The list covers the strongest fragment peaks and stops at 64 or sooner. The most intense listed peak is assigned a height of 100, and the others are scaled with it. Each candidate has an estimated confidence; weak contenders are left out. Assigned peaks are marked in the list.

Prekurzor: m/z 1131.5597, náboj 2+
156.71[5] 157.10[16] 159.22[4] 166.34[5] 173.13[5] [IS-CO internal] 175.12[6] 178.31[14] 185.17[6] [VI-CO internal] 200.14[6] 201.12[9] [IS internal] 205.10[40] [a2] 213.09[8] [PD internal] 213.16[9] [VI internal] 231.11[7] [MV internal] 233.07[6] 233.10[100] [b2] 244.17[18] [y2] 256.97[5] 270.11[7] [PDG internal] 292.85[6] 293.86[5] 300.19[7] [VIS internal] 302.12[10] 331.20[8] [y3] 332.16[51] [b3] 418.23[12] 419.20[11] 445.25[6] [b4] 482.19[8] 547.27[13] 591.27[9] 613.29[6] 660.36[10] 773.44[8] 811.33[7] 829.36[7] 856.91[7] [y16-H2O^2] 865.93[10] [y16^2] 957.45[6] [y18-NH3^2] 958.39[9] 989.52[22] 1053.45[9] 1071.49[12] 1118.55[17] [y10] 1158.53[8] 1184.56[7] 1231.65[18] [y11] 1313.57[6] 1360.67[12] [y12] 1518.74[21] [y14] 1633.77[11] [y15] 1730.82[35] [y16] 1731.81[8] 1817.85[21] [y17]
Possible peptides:
1) TMVISPDGTELDSEIIETSPK (confidence 99%)
Elemental formula: C96H160N22O38S
Monoisotopic mass: 2261.0985 Da
Precursor error: +2.8 ppm
Backbone bonds with an ion: 11 of 20
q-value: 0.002
Specificity: one end was not made by the enzyme

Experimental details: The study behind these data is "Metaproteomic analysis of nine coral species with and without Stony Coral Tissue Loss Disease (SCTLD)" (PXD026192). Conditions of this sample: organism: Meandrina meandrites; material: coral nubbin (tissue with skeleton). The digesting enzyme was trypsin. MS instrument: Orbitrap Fusion Lumos.